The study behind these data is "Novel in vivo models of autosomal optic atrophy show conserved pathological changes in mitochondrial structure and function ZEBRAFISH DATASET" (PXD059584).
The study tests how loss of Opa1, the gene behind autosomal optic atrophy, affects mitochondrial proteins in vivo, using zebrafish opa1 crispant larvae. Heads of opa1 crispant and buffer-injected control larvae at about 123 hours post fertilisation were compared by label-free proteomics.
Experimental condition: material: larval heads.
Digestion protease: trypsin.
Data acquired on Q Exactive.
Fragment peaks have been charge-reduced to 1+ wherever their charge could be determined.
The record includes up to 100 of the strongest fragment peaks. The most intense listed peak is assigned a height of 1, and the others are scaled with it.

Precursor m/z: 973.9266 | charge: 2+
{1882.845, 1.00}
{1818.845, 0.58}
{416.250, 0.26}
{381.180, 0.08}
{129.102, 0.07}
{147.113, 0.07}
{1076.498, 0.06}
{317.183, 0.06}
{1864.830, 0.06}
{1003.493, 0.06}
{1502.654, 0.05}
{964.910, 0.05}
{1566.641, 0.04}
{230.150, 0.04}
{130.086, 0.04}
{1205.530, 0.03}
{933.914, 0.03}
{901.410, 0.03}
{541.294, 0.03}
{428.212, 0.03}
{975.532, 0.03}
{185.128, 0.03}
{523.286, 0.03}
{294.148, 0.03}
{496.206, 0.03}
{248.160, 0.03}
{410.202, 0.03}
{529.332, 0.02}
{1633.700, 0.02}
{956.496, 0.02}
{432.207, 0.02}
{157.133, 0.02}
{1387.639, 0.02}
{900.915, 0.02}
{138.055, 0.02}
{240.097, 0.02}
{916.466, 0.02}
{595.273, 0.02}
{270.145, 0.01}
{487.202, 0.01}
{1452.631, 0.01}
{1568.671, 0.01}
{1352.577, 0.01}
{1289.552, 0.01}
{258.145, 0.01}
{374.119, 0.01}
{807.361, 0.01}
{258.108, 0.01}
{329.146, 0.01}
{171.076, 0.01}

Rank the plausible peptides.
LAEQAERYDEM[+15.9949]VDSM[+15.9949]K (firm, 99%)

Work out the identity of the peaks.
381.180	y3
129.102	y1-H2O
147.113	y1
1076.498	b9
317.183	y3-CH4SO
230.150	y2-CH4SO
130.086	y1-NH3
185.128	b2
294.148	y2
496.206	y4
432.207	y4-CH4SO
157.133	a2
1387.639	b12-CH4SO
595.273	y5
1352.577	b11

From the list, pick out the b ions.
b2, b9 and b11.

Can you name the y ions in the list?
y1, y2, y3, y4 and y5.

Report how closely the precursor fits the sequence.
That is an error of -0.6 ppm, since the calculated m/z is 973.9271.

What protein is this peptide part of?
14-3-3 protein epsilon (ywhae1, Q7ZW20), residues 13 to 28.